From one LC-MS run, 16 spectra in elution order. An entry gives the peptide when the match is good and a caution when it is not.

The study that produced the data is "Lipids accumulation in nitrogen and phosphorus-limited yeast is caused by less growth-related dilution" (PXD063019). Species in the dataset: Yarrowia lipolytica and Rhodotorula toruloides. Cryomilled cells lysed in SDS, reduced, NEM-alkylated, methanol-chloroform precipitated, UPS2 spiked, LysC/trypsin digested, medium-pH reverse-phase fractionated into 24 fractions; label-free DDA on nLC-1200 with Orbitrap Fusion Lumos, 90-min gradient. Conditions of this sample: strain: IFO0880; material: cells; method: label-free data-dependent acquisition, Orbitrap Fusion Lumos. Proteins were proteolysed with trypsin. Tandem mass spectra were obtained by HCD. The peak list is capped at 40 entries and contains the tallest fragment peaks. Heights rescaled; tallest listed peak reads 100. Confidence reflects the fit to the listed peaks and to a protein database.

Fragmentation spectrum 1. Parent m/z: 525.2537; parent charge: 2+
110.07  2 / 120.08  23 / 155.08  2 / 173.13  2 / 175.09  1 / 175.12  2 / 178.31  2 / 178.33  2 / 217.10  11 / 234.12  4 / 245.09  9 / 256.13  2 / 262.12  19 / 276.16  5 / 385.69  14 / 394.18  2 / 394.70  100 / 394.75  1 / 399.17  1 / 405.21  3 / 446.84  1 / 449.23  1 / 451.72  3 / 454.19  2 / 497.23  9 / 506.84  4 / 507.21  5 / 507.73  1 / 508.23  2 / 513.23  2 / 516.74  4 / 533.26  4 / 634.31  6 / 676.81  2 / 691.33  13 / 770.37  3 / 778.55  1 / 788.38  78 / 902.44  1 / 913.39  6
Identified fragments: {"394.70": "y7++", "788.38": "y7", "120.08": "Imm-F", "262.12": "b2", "385.69": "y7-H2O++", "691.33": "y6", "245.09": "b2-NH3", "634.31": "y5", "276.16": "y2", "234.12": "a2", "516.74": "parent-NH3++", "533.26": "y4", "451.72": "y8++", "405.21": "y3", "770.37": "y7-H2O", "175.12": "y1", "256.13": "int PGT", "513.23": "int PGTQE", "155.08": "int PG", "399.17": "b4-NH3"}
What it could be:
#1 FNPGTQETR - firm
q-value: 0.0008

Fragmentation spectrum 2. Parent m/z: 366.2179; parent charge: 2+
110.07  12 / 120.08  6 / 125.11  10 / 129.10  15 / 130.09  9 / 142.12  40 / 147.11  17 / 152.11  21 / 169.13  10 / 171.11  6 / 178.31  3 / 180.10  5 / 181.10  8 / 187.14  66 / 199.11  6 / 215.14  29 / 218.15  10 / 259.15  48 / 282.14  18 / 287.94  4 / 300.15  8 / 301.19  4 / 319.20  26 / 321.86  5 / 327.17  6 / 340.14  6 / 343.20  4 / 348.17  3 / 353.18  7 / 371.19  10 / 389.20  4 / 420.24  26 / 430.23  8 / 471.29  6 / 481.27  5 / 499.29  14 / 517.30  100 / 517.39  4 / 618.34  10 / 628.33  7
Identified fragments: {"517.30": "y5", "187.14": "a2", "259.15": "y5++", "215.14": "b2", "319.20": "y3", "420.24": "y4", "282.14": "int TPT-H2O", "147.11": "y1", "129.10": "y1-H2O", "499.29": "y5-H2O", "618.34": "y6", "218.15": "y2", "371.19": "int PTTA", "130.09": "y1-NH3", "181.10": "int TP-H2O", "300.15": "int TPT", "171.11": "int TP-CO", "199.11": "int TP", "301.19": "y3-H2O"}
What it could be:
#1 LTPTTAK - firm
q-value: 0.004

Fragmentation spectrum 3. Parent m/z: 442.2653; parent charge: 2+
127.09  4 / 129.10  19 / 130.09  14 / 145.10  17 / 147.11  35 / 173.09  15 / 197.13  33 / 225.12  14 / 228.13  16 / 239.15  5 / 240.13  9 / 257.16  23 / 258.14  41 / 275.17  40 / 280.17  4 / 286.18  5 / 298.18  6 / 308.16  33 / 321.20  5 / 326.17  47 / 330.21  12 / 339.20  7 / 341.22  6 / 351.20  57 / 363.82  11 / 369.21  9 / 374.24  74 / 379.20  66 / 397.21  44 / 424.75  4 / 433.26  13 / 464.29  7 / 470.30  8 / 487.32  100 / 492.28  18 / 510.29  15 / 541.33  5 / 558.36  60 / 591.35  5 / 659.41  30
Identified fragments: no ion series assigned
What it could be: no peptide assigned

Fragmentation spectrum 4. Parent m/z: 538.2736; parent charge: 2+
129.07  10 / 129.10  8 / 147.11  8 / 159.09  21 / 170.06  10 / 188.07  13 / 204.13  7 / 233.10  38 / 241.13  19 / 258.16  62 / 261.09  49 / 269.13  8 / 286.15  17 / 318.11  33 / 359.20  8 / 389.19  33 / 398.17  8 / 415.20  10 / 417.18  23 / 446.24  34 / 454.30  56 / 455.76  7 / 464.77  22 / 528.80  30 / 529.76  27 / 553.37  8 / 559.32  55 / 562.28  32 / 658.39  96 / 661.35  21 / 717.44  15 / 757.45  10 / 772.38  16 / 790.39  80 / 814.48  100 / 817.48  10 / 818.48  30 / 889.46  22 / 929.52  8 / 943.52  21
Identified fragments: {"790.39": "y8", "258.16": "a2", "562.28": "y6", "529.76": "parent-NH3++", "889.46": "y9", "159.09": "Imm-W", "661.35": "y7", "286.15": "b2", "772.38": "y8-H2O", "415.20": "b3", "147.11": "y1", "129.10": "y1-H2O", "204.13": "y2"}
What it could be:
#1 WVEVGSVDGK - firm
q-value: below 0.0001

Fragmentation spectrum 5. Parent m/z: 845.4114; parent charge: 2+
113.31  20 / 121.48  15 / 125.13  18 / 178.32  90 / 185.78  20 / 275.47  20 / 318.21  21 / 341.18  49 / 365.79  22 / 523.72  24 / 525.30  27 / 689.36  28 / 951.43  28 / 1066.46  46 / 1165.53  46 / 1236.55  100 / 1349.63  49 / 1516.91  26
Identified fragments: {"1236.55": "y12", "341.18": "b4", "1349.63": "y13", "1165.53": "y11", "1066.46": "y10", "951.43": "y9", "525.30": "b6"}
What it could be:
#1 PATAIAVDSSDEASLDK - good
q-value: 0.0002

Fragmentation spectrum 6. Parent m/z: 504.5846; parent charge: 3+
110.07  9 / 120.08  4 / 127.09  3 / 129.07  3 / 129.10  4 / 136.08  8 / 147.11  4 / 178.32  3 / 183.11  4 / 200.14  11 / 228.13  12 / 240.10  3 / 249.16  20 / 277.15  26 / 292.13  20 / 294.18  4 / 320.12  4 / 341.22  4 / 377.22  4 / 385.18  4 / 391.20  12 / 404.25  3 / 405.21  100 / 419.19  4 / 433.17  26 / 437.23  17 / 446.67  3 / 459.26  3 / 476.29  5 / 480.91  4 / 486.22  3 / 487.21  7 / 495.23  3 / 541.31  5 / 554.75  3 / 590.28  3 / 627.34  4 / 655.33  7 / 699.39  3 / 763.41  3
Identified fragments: {"437.23": "y11+++", "110.07": "Imm-H", "655.33": "y11++", "541.31": "y5", "147.11": "y1", "120.08": "Imm-F", "480.91": "y12+++", "129.10": "y1-H2O", "486.22": "b8++", "554.75": "b9++", "590.28": "b10++", "404.25": "y4"}
What it could be:
#1 AMHEFQNLHAVSK - fair

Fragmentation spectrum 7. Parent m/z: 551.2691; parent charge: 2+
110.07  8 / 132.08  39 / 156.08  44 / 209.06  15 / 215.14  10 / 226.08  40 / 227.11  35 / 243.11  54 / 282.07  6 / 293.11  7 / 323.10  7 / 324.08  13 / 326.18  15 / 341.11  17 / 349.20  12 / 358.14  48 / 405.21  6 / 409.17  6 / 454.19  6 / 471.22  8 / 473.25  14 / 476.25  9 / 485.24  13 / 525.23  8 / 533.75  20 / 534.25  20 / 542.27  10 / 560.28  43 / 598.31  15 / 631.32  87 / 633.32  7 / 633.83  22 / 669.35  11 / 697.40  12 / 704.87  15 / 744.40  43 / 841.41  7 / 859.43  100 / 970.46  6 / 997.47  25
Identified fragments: {"859.43": "y8", "631.32": "y6", "243.11": "b2", "358.14": "b3", "156.08": "y1", "744.40": "y7", "560.28": "y5", "226.08": "b2-NH3", "227.11": "y2", "341.11": "b3-NH3", "326.18": "y3", "473.25": "y4", "485.24": "y9-H2O++", "471.22": "b4", "525.23": "b5-NH3", "110.07": "Imm-H", "841.41": "y8-H2O", "454.19": "b4-NH3", "970.46": "y9-NH3", "405.21": "int ASFV"}
What it could be:
#1 NQDIASFVAH - firm
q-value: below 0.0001

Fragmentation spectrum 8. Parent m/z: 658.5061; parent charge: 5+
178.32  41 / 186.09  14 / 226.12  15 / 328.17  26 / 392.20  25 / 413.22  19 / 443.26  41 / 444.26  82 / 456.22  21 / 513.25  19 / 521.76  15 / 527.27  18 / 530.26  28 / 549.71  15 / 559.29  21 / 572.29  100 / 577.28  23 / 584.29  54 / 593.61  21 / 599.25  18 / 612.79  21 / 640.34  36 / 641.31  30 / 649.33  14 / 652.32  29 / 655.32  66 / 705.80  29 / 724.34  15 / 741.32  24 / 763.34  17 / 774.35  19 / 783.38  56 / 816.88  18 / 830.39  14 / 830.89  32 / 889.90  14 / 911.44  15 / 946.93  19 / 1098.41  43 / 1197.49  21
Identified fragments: {"572.29": "y4", "655.32": "b7", "783.38": "b8", "584.29": "b6", "1098.41": "y9", "641.31": "b14++", "328.17": "b7++", "392.20": "b8++", "577.28": "b12++", "612.79": "b13++", "1197.49": "y10", "456.22": "b9++", "513.25": "b11++", "413.22": "b3", "774.35": "y6", "599.25": "y10++", "527.27": "b5", "816.88": "b19-H2O++", "763.34": "y14++", "549.71": "y9++", "911.44": "b9", "186.09": "int QG"}
What it could be:
#1 RQQGGGAQQGGQAGAGGPSLAGTVVGNESDPNWR plus an aluminium ion in place of three protons (+23.958 Da), site not determined - tentative

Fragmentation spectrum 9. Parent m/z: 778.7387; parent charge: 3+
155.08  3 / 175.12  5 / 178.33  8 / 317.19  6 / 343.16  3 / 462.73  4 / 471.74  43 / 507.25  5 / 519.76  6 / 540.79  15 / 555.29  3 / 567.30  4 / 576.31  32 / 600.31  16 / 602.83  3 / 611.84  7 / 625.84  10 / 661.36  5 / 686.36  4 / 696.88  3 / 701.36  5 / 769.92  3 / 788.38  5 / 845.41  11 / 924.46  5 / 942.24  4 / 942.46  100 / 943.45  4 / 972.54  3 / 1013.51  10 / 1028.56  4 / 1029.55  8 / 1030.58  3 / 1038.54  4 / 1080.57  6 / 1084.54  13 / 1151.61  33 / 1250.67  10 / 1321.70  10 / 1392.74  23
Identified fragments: {"942.46": "y10", "471.74": "y10++", "1151.61": "b11", "576.31": "b11++", "1392.74": "b14", "600.31": "y6", "540.79": "b10++", "1084.54": "y12", "845.41": "y9", "625.84": "b12++", "1013.51": "y11", "1321.70": "b13", "1250.67": "b12", "317.19": "y3", "1080.57": "b10", "924.46": "y10-H2O", "507.25": "y11++", "175.12": "y1", "661.36": "b13++", "788.38": "y8", "701.36": "y7", "567.30": "b11-H2O++", "462.73": "y10-H2O++", "343.16": "int PGST", "696.88": "b14++", "155.08": "int PG"}
What it could be:
#1 LAQTLHSTLN(+0.98)AVAAPGSTPADAAR - tentative
#2 LAQ(+0.98)TLHSTLNAVAAPGSTPADAAR - speculative
The fragments leave the site open.

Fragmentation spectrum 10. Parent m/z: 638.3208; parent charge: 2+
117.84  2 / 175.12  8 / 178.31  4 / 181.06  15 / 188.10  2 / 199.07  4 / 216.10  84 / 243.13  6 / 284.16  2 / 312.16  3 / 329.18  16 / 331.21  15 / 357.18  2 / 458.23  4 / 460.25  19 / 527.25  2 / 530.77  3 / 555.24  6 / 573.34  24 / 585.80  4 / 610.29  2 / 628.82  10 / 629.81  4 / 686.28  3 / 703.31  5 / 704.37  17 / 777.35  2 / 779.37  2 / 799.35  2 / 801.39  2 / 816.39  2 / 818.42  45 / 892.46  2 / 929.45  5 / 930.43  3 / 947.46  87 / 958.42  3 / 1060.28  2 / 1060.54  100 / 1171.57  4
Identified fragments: {"1060.54": "y9", "947.46": "y8", "216.10": "b2", "818.42": "y7", "573.34": "y5", "460.25": "y4", "704.37": "y6", "329.18": "b3", "331.21": "y3", "175.12": "y1", "555.24": "b5-NH3", "243.13": "int IE", "703.31": "b6", "929.45": "y8-H2O", "629.81": "parent-NH3++", "199.07": "b2-NH3", "458.23": "b4", "1171.57": "y10-NH3", "585.80": "y10-H2O++", "930.43": "y8-NH3", "530.77": "y9++", "686.28": "b6-NH3", "312.16": "b3-NH3", "357.18": "int IEN", "188.10": "a2", "816.39": "b7", "801.39": "y7-NH3"}
What it could be:
#1 SQIENMIQ(+0.98)GVR - firm
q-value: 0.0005

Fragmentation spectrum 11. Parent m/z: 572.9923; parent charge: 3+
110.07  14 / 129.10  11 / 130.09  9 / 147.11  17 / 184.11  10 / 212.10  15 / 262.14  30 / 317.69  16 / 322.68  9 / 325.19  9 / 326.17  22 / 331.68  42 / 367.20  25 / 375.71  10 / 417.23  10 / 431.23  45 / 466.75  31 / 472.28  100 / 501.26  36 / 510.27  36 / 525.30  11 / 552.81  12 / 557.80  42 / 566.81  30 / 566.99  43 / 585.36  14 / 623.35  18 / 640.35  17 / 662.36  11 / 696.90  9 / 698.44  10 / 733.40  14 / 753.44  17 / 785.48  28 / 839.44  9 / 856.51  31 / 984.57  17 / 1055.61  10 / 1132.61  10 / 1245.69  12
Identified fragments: {"472.28": "y4", "431.23": "b8++", "566.99": "parent-H2O+++", "331.68": "b6++", "557.80": "b11-H2O++", "510.27": "b10++", "501.26": "b10-H2O++", "856.51": "y8", "466.75": "b9++", "566.81": "b11++", "262.14": "y2", "785.48": "y7", "367.20": "b7++", "326.17": "int PLD", "623.35": "b12++", "753.44": "y14++", "147.11": "y1", "984.57": "y9", "640.35": "y12++", "212.10": "b2", "733.40": "b7", "110.07": "Imm-H", "585.36": "y5", "1245.69": "b12", "525.30": "b5", "662.36": "b6", "129.10": "y1-H2O", "698.44": "y6", "1055.61": "y10", "1132.61": "b11", "184.11": "a2", "322.68": "b6-H2O++", "325.19": "b3", "696.90": "y13++", "130.09": "y1-NH3"}
What it could be:
#1 QT(-18.01)LISHAQASLIPLDK - good
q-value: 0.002

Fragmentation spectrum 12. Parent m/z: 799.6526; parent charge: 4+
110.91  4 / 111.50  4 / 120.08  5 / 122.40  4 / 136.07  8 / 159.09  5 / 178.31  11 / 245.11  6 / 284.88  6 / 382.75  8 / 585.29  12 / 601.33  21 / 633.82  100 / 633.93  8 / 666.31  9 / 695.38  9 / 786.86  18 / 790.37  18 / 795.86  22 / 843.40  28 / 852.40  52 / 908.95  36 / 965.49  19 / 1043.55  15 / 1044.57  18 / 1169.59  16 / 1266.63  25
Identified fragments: {"633.82": "y11++", "852.40": "b17++", "908.95": "b18++", "843.40": "b17-H2O++", "1266.63": "y11", "795.86": "b16++", "601.33": "y5", "965.49": "b19++", "786.86": "b16-H2O++", "585.29": "y10++", "666.31": "int PPQDLD"}
What it could be:
#1 VSEHVENAGVHSGDATLILPPQDLDPETVR - tentative

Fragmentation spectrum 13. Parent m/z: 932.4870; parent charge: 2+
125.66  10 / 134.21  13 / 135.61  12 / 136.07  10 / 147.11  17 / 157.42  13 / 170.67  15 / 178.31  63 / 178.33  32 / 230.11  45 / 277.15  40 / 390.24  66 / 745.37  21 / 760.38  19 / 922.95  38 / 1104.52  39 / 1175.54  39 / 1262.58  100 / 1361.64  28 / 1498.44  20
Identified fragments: {"1262.58": "y13", "390.24": "b3", "277.15": "b2", "1175.54": "y12", "1104.52": "y11", "1361.64": "y14", "745.37": "y7", "147.11": "y1", "136.07": "Imm-Y"}
What it could be:
#1 YLLLVSAGNTSPSAEDVK - good
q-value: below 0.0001

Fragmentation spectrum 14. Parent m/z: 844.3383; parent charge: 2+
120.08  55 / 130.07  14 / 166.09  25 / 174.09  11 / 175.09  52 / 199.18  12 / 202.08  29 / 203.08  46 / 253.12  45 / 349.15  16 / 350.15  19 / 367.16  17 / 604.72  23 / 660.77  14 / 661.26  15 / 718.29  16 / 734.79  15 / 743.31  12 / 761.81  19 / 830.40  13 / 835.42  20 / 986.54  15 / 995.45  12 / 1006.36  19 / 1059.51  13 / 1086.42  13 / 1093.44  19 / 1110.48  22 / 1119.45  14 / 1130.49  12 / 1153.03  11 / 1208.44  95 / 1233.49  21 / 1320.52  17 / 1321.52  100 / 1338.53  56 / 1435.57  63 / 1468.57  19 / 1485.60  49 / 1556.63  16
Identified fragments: {"1321.52": "b10", "1208.44": "b9", "1435.57": "b11", "1338.53": "y10", "120.08": "Imm-F", "175.09": "a2", "1485.60": "y11", "203.08": "b2", "253.12": "y2", "202.08": "int NS", "166.09": "y1", "604.72": "b9++", "1110.48": "y9", "350.15": "b3", "1093.44": "y9-NH3", "761.81": "b12++", "1468.57": "y11-NH3", "1320.52": "y10-H2O", "367.16": "y3", "1556.63": "y12", "718.29": "b11++", "349.15": "y3-H2O", "734.79": "y11-NH3++", "661.26": "b10++", "660.77": "y10-H2O++", "995.45": "y8", "743.31": "y11++", "174.09": "int NS-CO"}
What it could be:
#1 MAFC(+125.05)DDREDINSF - firm
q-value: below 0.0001

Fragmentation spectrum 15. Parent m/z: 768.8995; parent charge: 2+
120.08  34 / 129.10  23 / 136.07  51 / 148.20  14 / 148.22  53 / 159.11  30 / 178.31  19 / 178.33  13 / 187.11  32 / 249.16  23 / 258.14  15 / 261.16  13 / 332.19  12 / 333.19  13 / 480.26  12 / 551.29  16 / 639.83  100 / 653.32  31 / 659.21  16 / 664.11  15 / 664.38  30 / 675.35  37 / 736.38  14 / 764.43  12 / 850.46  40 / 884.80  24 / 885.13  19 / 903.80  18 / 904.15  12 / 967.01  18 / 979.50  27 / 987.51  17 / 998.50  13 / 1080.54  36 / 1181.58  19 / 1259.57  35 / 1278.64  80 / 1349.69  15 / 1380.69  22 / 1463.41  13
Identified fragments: {"639.83": "y11++", "1278.64": "y11", "850.46": "y7", "675.35": "y12++", "1080.54": "y9", "120.08": "Imm-F", "187.11": "b2", "159.11": "a2", "664.38": "y6", "979.50": "y8", "1181.58": "y10", "551.29": "y5", "1349.69": "y12", "258.14": "b3", "333.19": "y3", "332.19": "int IAF", "480.26": "y4"}
What it could be:
#1 SVAPTTEWIAFASR with an M+1 precursor - firm
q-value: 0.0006

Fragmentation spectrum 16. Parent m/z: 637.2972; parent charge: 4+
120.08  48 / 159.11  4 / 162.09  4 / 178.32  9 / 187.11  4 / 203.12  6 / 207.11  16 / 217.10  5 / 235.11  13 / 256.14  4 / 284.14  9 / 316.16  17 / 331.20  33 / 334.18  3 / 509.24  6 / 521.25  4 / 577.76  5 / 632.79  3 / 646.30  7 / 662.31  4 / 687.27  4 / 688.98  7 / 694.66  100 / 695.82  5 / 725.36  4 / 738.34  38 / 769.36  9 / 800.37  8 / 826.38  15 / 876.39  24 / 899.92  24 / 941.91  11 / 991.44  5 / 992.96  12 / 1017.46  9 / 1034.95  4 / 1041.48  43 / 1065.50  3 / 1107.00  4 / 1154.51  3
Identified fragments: {"694.66": "y17+++", "120.08": "Imm-F", "1041.48": "y17++", "738.34": "y18+++", "331.20": "y3", "899.92": "y15++", "316.16": "b3-H2O", "207.11": "a2", "826.38": "y14++", "235.11": "b2", "992.96": "y16++", "284.14": "int PW", "1017.46": "y9", "769.36": "y13++", "800.37": "y20+++", "646.30": "y11++", "509.24": "y9++", "991.44": "b8-H2O", "217.10": "b2-H2O", "577.76": "y10++", "695.82": "y12++", "187.11": "int SV", "687.27": "int PYH(+15.99)GTD", "662.31": "y16+++", "1107.00": "y18++", "159.11": "int SV-CO", "256.14": "int PW-CO", "632.79": "parent-H2O++++", "334.18": "b3"}
What it could be:
#1 FSVMPWFNFVHHPYH(+15.99)GTDPSK - fair
#2 FSVMPWFNFVHHP(+15.99)YHGTDPSK - speculative
The fragments leave the site open.